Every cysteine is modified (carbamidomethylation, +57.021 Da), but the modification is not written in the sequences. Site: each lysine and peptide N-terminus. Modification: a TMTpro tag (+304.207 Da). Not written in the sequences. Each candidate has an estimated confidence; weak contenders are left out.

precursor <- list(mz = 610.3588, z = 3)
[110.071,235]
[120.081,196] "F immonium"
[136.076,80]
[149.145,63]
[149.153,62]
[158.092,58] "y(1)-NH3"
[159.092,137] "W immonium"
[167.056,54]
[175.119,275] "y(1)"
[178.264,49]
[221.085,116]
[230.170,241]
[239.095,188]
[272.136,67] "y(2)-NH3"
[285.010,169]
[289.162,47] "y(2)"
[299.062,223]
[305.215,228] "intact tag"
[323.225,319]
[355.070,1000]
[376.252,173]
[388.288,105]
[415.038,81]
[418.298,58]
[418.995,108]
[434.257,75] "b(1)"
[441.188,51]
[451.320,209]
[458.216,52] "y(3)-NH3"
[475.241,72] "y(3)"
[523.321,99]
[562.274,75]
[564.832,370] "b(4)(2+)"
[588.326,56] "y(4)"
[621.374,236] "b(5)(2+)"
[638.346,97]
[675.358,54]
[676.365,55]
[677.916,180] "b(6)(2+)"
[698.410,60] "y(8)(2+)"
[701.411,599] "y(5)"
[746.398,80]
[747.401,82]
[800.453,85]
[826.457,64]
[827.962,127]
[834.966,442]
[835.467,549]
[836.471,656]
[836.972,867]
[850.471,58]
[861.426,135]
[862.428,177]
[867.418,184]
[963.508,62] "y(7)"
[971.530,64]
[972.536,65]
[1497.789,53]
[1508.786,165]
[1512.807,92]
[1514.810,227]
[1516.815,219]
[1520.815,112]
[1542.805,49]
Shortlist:
1) EKFDLIWNR	almost certain, 99%
Modified residues: only the fixed ones
Mass error: +2.9 ppm
Intensity explained: 25%
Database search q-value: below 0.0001
Protein: ATP synthase mitochondrial F1 complex assembly factor 1 (Atpaf1, Q811I0)
Organism: Mus musculus
Order taken from the database: F3-D4

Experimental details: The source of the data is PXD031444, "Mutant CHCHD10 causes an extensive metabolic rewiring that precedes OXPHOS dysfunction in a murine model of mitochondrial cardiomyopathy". organism=Mus musculus. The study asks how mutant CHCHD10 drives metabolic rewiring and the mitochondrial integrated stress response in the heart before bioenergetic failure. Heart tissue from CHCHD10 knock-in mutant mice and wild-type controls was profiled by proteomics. Proteolysis was carried out with trypsin. Precursors were fragmented using HCD; instrument: Orbitrap Fusion Lumos.